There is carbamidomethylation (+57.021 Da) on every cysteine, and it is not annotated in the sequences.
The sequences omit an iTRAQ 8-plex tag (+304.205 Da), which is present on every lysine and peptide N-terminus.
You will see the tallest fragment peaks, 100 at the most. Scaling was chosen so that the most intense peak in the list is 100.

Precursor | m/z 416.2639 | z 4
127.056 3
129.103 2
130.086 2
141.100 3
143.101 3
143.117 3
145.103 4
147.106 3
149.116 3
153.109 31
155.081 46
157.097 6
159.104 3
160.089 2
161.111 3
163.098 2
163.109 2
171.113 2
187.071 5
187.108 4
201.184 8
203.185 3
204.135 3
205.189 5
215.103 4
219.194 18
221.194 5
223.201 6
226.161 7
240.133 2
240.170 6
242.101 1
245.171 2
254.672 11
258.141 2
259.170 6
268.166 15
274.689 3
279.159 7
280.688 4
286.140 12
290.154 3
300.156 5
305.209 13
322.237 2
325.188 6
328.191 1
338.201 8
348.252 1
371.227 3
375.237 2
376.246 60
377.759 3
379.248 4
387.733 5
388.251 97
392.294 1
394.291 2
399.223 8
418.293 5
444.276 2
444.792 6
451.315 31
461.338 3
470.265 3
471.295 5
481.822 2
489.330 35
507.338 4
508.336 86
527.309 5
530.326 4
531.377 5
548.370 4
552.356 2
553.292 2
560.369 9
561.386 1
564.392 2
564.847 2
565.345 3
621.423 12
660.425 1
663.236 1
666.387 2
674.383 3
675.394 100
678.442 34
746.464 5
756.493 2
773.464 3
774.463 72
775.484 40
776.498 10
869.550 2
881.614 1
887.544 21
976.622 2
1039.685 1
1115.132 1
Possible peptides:
1. ALADVIPGLGK: 99%
PTMs: only the fixed ones | Theoretical neutral mass: 1661.0337 Da | Precursor mass error: -4.3 ppm | Matched intensity: 74% | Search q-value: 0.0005 | From protein: NAD(P)-binding domain-containing protein (PTTT1_LOCUS31397, A0A8J9SAC1) | Position in protein: 10-20 | Protein's organism: Phaeodactylum tricornutum | Neutral mass: 1661.026 Da | Order not fixed by the main ion series: none
Ions assigned: 143.117 is internal GL-28, 155.081 is internal PG, 171.113 is internal GL, 187.071 is internal AD, 187.108 is internal DV-28, 215.103 is internal DV, 226.161 is y1^2+, 254.672 is y2^2+, 268.166 is internal IPG, 286.140 is internal ADV, 300.156 is internal LAD, 305.209 is cleaved tag, 325.188 is internal PGLG, 348.252 is a1, 376.246 is b1, 388.251 is y5^2+, 399.223 is internal LADV, 444.792 is y6^2+, 451.315 is y1, 461.338 is a2, 489.330 is b2, 508.336 is y2, 560.369 is b3, 621.423 is y3, 675.394 is b4, 678.442 is y4, 746.464 is a5, 774.463 is b5, 775.484 is y5, 887.544 is b6

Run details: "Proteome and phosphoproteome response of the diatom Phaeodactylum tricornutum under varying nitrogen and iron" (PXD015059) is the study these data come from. The sample was taken from Phaeodactylum tricornutum. For digestion, trypsin was used. The mass spectrometer used for acquisition was LTQ Orbitrap Velos.